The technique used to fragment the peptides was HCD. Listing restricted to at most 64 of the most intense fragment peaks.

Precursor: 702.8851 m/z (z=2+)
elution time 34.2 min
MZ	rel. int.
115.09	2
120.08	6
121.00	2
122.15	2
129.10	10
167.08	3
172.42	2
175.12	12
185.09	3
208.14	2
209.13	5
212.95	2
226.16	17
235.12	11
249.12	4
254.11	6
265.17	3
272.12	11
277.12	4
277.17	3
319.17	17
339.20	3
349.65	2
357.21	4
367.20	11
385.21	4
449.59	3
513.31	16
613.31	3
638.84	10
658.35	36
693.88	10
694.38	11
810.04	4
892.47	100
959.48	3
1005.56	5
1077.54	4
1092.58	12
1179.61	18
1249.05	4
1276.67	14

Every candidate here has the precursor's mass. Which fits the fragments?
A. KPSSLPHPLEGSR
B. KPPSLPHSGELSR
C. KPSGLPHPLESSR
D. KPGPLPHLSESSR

The peptide is KPSSLPHPLEGSR (A). Ion matches (b and y): 11 for A, 5 for B, 6 for C and 5 for D.

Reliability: 99%
Peak labels:
  892.47 y8
  658.35 y6
  1179.61 y11
  226.16 b2
  319.17 y3
  513.31 b5
  1276.67 y12
  1092.58 y10
  175.12 y1
  272.12 PSS internal
  235.12 PH internal
  694.38 precursor-NH3++
  693.88 precursor-H2O++
  638.84 y12++
  254.11 PSS-H2O internal
  209.13 b2-NH3
  1005.56 y9
  385.21 PSSL internal
  167.08 PS-H2O internal
  185.09 PS internal
  208.14 b2-H2O